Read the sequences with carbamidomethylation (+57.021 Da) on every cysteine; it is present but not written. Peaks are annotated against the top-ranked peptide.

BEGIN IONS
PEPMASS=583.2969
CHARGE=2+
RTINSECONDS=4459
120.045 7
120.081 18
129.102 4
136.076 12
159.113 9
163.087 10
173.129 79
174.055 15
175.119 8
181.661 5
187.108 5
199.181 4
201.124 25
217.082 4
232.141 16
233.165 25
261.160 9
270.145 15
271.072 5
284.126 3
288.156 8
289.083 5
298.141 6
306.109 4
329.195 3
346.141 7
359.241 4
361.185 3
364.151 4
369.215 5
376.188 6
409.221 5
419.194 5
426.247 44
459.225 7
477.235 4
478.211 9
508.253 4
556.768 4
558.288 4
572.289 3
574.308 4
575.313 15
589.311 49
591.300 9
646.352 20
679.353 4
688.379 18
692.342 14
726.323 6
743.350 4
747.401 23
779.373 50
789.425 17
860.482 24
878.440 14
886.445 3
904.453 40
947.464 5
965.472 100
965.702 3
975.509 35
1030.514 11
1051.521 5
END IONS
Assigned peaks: 159.113: internal-VS-CO; 173.129: a(2); 175.119: y(1); 187.108: internal-VS; 201.124: b(2); 232.141: y(2); 270.145: b(3)-H2O; 288.156: b(3); 369.215: b(4)-H2O; 478.211: y(4); 692.342: y(6); 779.373: y(7); 878.440: y(8); 947.464: y(9)-H2O; 965.472: y(9)
Best candidate: TVSVSTLMDGR (near certain, 99%)
Modified residues: none
Molecular formula: C47H84N14O18S
Calculated mass: 1164.5809 Da
Intensity explained: 40%
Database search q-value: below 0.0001
Protein: ESX-1 secretion-associated protein EspD (espD, P9WJD5)
Likely also present: LFDTVYPPGR [z=2] - 261.160: b(2); 329.195: y(3); 376.188: b(3); 426.247: y(4); 477.235: b(4); 589.311: y(5); 688.379: y(6); 789.425: y(7); 904.453: y(8); 1051.521: y(9)

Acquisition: Organism(s): Mycobacterium tuberculosis H37Rv. The peptides result from digestion with trypsin. The experiment used Orbitrap Eclipse as its mass spectrometer.